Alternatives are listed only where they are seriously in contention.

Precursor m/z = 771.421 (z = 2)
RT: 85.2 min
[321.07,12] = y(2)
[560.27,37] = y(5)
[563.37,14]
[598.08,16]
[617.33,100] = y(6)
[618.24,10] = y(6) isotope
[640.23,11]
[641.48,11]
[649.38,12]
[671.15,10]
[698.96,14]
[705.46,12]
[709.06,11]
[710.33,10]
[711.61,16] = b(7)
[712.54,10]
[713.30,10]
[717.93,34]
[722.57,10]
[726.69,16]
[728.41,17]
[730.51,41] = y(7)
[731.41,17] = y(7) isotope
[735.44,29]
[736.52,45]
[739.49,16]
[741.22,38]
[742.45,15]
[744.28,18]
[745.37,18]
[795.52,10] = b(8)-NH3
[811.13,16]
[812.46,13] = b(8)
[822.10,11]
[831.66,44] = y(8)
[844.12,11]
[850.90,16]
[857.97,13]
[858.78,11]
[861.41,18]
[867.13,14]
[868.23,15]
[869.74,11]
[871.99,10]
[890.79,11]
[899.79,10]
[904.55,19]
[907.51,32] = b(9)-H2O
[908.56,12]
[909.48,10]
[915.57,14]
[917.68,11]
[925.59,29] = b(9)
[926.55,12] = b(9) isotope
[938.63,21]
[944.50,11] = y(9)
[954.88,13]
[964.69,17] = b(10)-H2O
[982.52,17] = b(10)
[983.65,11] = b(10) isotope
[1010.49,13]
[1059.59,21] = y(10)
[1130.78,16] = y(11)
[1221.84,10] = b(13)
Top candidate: LINAADLTLGPAAC(+71.04)K
Assignment confidence: 0.70
Neutral mass: 1540.827 Da

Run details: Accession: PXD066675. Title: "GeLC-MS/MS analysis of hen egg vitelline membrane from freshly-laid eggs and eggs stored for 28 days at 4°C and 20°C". Sample origin: Gallus gallus. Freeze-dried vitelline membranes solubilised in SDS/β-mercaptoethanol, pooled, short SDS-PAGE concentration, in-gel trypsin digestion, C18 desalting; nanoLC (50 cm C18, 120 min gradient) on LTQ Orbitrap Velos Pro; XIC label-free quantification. Recorded for this sample: strain: Lohmann Tradition laying hens; material: egg vitelline membrane; time: 28 days storage; treatment: storage at 4 °C. Cleaved with trypsin. Spectra from LTQ Orbitrap Velos. MS2 resolution: low (0.5 m/z tolerance).